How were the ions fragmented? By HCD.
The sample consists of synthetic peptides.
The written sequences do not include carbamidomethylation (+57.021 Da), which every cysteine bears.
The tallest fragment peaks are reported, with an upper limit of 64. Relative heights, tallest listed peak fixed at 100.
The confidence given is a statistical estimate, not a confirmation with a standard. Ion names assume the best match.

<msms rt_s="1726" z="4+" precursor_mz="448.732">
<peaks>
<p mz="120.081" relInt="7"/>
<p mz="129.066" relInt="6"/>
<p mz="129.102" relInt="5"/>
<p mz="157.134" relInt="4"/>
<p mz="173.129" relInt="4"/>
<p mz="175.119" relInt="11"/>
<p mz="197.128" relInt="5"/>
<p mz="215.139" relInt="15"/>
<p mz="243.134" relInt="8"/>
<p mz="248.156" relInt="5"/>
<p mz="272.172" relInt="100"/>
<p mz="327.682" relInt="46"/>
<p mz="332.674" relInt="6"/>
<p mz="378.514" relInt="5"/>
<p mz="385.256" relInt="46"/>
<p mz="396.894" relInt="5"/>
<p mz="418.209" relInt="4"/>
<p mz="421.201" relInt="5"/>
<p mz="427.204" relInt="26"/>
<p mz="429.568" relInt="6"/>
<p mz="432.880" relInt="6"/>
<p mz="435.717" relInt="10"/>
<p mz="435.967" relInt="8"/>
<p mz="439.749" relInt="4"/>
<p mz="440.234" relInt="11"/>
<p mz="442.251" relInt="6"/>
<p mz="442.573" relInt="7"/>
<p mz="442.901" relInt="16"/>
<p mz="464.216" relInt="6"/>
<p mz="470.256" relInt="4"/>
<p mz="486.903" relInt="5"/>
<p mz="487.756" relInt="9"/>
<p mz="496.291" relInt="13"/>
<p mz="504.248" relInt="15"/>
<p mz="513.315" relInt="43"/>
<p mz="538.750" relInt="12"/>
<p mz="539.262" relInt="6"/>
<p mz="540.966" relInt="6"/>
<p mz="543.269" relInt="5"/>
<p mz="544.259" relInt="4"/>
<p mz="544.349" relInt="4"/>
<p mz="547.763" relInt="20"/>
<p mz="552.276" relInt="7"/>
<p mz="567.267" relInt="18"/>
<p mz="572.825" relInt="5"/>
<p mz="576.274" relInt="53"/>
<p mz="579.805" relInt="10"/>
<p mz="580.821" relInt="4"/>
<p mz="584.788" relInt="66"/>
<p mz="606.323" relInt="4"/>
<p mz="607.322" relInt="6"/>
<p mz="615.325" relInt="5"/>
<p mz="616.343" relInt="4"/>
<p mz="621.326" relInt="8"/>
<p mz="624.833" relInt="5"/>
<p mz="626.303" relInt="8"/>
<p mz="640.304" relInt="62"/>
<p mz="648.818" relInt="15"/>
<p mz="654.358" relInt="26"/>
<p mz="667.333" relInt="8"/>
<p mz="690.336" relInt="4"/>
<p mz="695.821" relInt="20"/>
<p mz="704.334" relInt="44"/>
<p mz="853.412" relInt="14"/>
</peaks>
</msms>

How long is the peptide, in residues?
15 residues in total.

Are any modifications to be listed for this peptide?
None to report.

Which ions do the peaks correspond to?
m/z 175.119: y1
m/z 272.172: y2
m/z 385.256: y3
m/z 513.315: y4
m/z 470.256: y9++
m/z 243.134: b2
m/z 667.333: b5
m/z 853.412: b6
m/z 504.248: b8++
m/z 547.763: b9++
m/z 576.274: b10++
m/z 640.304: b11++
m/z 704.334: b12++
m/z 496.291: y4-NH3
m/z 418.209: b6-H2O++
m/z 567.267: b10-H2O++
m/z 695.821: b12-NH3++
m/z 215.139: a2
m/z 421.201: HWP internal

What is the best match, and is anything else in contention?
IERMHWPGSGQQLPR
Probability correct: 0.99
Lower-ranked matches: none in contention

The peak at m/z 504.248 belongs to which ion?
The ion at m/z 504.248 is b8++, corresponding to the first 8 residues (IERMHWPG), charge 2+.

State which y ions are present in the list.
y1, y2, y3, y4 and y9.

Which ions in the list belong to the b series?
b2, b5, b6, b8, b9, b10, b11 and b12.